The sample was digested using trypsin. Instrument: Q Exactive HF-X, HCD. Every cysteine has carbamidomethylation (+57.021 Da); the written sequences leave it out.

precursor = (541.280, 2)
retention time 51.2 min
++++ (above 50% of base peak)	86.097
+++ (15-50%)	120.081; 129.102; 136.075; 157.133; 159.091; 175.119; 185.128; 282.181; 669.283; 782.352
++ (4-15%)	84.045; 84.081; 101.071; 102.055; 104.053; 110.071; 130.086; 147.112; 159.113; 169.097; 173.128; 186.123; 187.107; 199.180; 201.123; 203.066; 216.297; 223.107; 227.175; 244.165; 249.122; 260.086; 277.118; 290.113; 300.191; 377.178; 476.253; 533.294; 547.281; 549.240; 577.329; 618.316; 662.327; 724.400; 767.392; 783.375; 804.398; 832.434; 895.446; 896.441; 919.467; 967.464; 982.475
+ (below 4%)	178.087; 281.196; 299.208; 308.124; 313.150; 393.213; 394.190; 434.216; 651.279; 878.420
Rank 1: VSLIEYSDR, 50%; or VSILEYSDR, 50%
Leucine and isoleucine cannot be told apart here.
Measured neutral mass: 1080.545 Da
What each peak is for the leading candidate: 175.119 = y1, 377.178 = y3, 669.283 = y5, 895.446 = y7, 982.475 = y8, 187.107 = b2, 300.191 = b3, 651.279 = y5-H2O, 878.420 = y7-NH3, 169.097 = b2-H2O, 282.181 = b3-H2O, 159.113 = a2, 173.128 = SL-CO internal, 199.180 = LI-CO internal, 201.123 = SL internal, 203.066 = SD internal, 227.175 = LI internal, 84.045 = immonium E-H2O, 86.097 = immonium L/I, 102.055 = immonium E, 136.075 = immonium Y, 896.441 = y7 iso1